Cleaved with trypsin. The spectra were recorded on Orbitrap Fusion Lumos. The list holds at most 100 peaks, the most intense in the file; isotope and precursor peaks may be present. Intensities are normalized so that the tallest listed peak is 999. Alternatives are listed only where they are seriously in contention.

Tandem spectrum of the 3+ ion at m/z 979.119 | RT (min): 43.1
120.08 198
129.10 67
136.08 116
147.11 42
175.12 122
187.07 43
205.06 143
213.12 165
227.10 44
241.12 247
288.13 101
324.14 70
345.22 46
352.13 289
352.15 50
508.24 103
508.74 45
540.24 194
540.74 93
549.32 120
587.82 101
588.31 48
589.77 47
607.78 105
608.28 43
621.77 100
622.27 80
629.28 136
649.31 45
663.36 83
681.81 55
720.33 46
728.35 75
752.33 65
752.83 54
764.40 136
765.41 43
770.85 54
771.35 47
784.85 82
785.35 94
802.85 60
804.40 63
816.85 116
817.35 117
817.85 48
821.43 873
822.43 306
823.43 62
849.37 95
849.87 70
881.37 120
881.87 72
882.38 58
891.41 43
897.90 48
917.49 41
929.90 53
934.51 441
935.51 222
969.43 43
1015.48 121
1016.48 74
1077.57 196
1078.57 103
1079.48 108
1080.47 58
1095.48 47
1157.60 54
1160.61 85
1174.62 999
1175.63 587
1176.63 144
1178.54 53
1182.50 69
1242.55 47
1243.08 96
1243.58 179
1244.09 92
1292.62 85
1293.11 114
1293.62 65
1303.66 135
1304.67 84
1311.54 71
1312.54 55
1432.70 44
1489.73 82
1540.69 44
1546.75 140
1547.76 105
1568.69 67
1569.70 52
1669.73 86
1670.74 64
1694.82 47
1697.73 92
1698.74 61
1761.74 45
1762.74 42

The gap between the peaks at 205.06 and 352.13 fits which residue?
That is a gap of 147.07, so it matches phenylalanine (F) (residue mass 147.07).

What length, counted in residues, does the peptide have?
26 residues in total.

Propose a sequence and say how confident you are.
1) M(+15.99)GFVGYRHDYFGGEEPE(+14.02)IGTNGFGLR (90%)

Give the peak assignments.
- 175.12: y1
- 345.22: y3
- 549.32: y5
- 663.36: y6
- 764.40: y7
- 821.43: y8
- 934.51: y9
- 1077.57: y10
- 1174.62: y11
- 587.82: y11 2+
- 1303.66: y12
- 1432.70: y13
- 1489.73: y14
- 1546.75: y15
- 1243.08: y22 2+
- 1292.62: y23 2+
- 205.06: b2
- 352.13: b3
- 1079.48: b9
- 540.24: b9 2+
- 621.77: b10 2+
- 752.33: b13 2+
- 816.85: b14 2+
- 1761.74: b15
- 881.37: b15 2+
- 929.90: b16 2+
- 804.40: y8-NH3
- 917.49: y9-NH3
- 1157.60: y11-NH3
- 288.13: b3-CH4SO
- 1015.48: b9-CH4SO
- 1178.54: b10-CH4SO
- 1568.69: b14-CH4SO
- 1697.73: b15-CH4SO
- 324.14: a3
- 187.07: internal GE
- 213.12: internal PE(+14.02)-CO
- 227.10: internal EP
- 241.12: internal PE(+14.02)
- 120.08: F immonium
- 136.08: Y immonium
- 540.74: b9 2+ iso1
- 588.31: y11 2+ iso1
- 622.27: b10 2+ iso1
- 752.83: b13 2+ iso1
- 765.41: y7 iso1
- 817.35: b14 2+ iso1
- 817.85: b14 2+ iso2
- 822.43: y8 iso1
- 823.43: y8 iso2
- 881.87: b15 2+ iso1
- 882.38: b15 2+ iso2
- 935.51: y9 iso1
- 1016.48: b9-CH4SO iso1
- 1078.57: y10 iso1
- 1080.47: b9 iso1
- 1175.63: y11 iso1
- 1176.63: y11 iso2
- 1243.58: y22 2+ iso1
- 1244.09: y22 2+ iso2
- 1293.11: y23 2+ iso1
- 1293.62: y23 2+ iso2
- 1304.67: y12 iso1
- 1547.76: y15 iso1
- 1569.70: b14-CH4SO iso1
- 1698.74: b15-CH4SO iso1
- 1762.74: b15 iso1

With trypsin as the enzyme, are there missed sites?
1; cleavage was missed after R7.

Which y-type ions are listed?
y1, y3, y5, y6, y7, y8, y9, y10, y11, y12, y13, y14, y15, y22 and y23.